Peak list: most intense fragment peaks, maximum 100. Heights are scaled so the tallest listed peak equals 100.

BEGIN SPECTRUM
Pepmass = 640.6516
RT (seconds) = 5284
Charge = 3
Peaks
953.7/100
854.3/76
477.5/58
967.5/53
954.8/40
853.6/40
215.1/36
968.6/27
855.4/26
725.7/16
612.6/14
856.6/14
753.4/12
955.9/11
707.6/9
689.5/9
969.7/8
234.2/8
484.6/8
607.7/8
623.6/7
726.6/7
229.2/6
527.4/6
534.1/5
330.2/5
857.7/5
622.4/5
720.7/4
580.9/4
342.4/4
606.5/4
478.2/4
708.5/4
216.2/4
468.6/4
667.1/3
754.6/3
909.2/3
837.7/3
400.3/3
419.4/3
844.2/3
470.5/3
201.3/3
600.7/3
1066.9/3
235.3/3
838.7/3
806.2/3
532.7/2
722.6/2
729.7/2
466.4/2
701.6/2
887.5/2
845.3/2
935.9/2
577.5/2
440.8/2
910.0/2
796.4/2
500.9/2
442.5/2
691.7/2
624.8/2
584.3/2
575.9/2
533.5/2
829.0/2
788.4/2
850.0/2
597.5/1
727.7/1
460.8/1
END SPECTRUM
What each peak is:
  967.5 y9
  854.3 b7
  953.7 b8
  477.5 b8^2+
  612.6 b11^2+
  887.5 b16^2+
  855.4 b7 isotope
  954.8 b8 isotope
  968.6 y9 isotope
Potential peptides:
- HRSSEEQVGVS[+27.9949]ARANHK (confidence 85%)
Calculated mass: 1918.9358 Da
Error: -1.5 ppm
Explained intensity: 54%
Bond coverage: 4 of 16
Measured neutral mass: 1918.933 Da
Order not fixed by the main ion series: H1-Q7, G9-S11, A12-H16

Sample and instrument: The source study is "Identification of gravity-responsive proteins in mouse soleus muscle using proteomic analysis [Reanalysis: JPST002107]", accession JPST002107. Sample: Mus musculus. Soleus muscle proteins, apparently split into soluble and insoluble fractions, tryptic digestion, LC-MS/MS data-dependent acquisition on LTQ Orbitrap Elite; Mascot search against UniProt, 1% FDR; label-free quantification in Progenesis. Conditions of this sample: strain: C57BL/6J; material: soleus muscle; treatment: spaceflight. Cleaved with trypsin. Spectrometer: LTQ Orbitrap Elite. Fragment tolerance: 0.5 m/z.